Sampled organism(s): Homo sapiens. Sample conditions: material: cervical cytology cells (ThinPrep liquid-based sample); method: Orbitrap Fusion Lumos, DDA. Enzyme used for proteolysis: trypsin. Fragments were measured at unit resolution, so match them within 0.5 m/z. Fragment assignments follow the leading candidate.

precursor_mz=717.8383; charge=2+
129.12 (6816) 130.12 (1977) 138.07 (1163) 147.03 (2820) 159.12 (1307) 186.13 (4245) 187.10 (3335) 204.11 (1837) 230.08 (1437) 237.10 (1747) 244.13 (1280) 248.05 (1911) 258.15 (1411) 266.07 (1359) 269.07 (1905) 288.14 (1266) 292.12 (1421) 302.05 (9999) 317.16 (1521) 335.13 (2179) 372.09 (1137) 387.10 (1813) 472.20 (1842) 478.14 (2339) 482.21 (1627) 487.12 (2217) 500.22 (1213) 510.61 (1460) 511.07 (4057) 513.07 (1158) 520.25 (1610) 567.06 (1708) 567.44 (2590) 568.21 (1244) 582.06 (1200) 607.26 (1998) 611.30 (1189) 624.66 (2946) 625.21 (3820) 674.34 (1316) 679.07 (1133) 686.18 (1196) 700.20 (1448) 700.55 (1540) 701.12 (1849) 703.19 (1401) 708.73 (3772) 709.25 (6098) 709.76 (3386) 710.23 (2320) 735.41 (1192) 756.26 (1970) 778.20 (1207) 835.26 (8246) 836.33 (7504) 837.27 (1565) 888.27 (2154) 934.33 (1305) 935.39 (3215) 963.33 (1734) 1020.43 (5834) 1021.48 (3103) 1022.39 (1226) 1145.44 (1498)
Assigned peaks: b3 at 302.05, y8 at 835.26, y1-H2O at 129.12, precursor-H2O++ at 709.25, y10 at 1020.43, y10++ at 511.07, y12++ at 625.21, y10 iso1 at 1021.48, y1 at 147.03, y11++ at 567.44, y4 at 478.14, y3 at 335.13, y5 at 607.26, y2 at 248.05, b5 at 472.20, a4 at 387.10, y9 at 963.33, y9++ at 482.21, y3-H2O at 317.16, y2-H2O at 230.08, y7 at 778.20
Best hit: ADDLGKGGNEE[Methyl]STK
Assignment confidence: 80%
Other contenders: ADDLGKGGNE[Methyl]ESTK, probability 10%
Source protein: Superoxide dismutase [Cu-Zn] (SOD1, P00441)